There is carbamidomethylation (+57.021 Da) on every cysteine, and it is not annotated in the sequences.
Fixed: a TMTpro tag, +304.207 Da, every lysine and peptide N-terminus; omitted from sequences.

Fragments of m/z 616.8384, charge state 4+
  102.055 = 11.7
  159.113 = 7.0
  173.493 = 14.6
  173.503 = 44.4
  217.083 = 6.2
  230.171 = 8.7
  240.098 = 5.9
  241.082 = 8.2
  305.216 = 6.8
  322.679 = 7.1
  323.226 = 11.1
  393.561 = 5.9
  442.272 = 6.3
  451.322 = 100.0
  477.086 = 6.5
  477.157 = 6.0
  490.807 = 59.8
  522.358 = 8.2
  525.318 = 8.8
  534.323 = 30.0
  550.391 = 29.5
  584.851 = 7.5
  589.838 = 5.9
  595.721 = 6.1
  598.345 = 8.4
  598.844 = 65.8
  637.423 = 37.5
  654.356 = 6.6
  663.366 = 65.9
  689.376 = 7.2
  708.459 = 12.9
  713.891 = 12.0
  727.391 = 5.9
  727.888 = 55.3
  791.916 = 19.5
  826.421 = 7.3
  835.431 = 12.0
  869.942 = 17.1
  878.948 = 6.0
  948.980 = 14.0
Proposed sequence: NEKSEEEQSSASVK
Reliability: firm
Molecular formula: C85[13C]21H177N21[15N]6O38 | Monoisotopic mass: 2463.3274 Da | Error: -1.2 ppm | Cleavages seen: 11 of 13 | From protein: Heterogeneous nuclear ribonucleoproteins C1/C2 (Hnrnpc, Q9Z204) | Protein positions: 238-251 | Protein's organism: Mus musculus | Stretches of unproven order: N1-K3
Peak labels: 451.322 is y1; 550.391 is y2; 637.423 is y3; 708.459 is y4; 490.807 is b3²⁺; 534.323 is b4²⁺; 598.844 is b5²⁺; 663.366 is b6²⁺; 727.888 is b7²⁺; 791.916 is b8²⁺; 835.431 is b9²⁺; 878.948 is b10²⁺; 525.318 is b4-H2O²⁺; 589.838 is b5-H2O²⁺; 654.356 is b6-H2O²⁺; 826.421 is b9-H2O²⁺; 869.942 is b10-H2O²⁺; 948.980 is b12-H2O²⁺; 217.083 is internal SE; 102.055 is immonium E; 305.216 is intact tag

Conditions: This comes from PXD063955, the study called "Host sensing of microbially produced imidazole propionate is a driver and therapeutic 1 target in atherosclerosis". Source organism: Mus musculus. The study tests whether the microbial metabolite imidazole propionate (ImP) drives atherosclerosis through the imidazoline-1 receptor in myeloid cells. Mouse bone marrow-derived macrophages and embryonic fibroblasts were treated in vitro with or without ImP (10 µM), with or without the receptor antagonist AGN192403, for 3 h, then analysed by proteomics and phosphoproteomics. Protease for the digest: trypsin. These are HCD spectra acquired on Orbitrap Fusion.